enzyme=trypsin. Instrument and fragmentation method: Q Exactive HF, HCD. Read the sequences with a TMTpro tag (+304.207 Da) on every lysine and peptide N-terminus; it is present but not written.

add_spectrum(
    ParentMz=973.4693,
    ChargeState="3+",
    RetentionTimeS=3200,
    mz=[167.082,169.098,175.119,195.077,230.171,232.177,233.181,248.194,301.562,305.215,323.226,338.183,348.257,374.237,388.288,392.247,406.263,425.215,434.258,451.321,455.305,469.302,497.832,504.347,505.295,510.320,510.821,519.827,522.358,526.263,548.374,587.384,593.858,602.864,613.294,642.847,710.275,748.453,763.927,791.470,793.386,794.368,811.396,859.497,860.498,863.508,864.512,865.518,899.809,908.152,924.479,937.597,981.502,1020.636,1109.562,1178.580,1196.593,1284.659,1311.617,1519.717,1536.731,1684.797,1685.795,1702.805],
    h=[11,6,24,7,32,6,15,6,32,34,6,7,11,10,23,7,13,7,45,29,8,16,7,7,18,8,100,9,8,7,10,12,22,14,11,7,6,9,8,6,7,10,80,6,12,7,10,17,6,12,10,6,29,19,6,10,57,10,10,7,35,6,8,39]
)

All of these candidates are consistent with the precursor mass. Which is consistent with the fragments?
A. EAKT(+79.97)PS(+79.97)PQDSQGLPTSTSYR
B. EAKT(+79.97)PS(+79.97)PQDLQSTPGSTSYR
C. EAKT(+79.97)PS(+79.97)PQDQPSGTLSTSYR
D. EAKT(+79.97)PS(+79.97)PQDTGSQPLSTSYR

A

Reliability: 99%
Identified fragments: 175.119: y1; 305.215: intact tag; 338.183: y2; 406.263: a1; 425.215: y3; 434.258: b1; 469.302: b3++; 504.347: internal AK; 505.295: b2; 510.821: b4-H3PO4++; 526.263: y4; 613.294: y5; 642.847: b6-H3PO4++; 793.386: y7-H2O; 794.368: y7-NH3; 811.396: y7; 924.479: y8; 937.597: b3; 981.502: y9; 1020.636: b4-H3PO4; 1109.562: y10; 1178.580: y11-H2O; 1196.593: y11; 1311.617: y12; 1519.717: y14-NH3; 1536.731: y14; 1702.805: y16-H3PO4